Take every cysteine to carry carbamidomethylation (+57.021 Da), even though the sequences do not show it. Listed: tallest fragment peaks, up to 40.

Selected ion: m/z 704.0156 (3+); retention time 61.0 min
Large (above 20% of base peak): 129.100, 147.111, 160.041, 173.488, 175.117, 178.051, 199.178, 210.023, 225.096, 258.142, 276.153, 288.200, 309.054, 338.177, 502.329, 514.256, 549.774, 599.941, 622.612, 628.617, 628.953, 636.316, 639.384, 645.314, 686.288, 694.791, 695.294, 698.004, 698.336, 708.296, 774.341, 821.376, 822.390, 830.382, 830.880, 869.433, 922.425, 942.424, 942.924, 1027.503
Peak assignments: 147.111 [y(1)], 276.153 [y(2)], 708.296 [y(6)], 821.376 [y(7)], 922.425 [y(8)], 830.382 [y(14)++], 942.424 [y(16)++], 628.617 [y(16)+++], 645.314 [b(11)++], 129.100 [y(1)-H2O], 258.142 [y(2)-H2O], 636.316 [b(11)-H2O++], 199.178 [a(2)], 698.004 [precursor-H2O+++], 698.336 [precursor-NH3+++], 338.177 [internal LSH], 628.953 [y(16)+++ iso1], 830.880 [y(14)++ iso1], 942.924 [y(16)++ iso1]
Best match: LLSHLEETQHTISTDEEK 90%
Modified residues: none; Formula: C89H144N24O35; Bond coverage: 7 of 17; Source protein: Rho guanine nucleotide exchange factor 1 (Arhgef1, Q61210); Location: 195-212; Protein's organism: Mus musculus; Measured neutral mass: 2109.025 Da; Residues whose order the peaks leave open: S3-H4, L5-H10, S13-E16

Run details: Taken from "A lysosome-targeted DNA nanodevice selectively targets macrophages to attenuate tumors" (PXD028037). This one is from Mus musculus. Cells lysed in 4% sodium deoxycholate, reduced with DTT, alkylated with iodoacetamide, trypsin digested overnight, SDC removed by TFA precipitation, desalted on Oasis HLB µElution plate; LC-MS/MS on Orbitrap Fusion Lumos. Proteolysis: trypsin. The mass spectrometer used was Orbitrap Fusion Lumos, with HCD as the fragmentation method.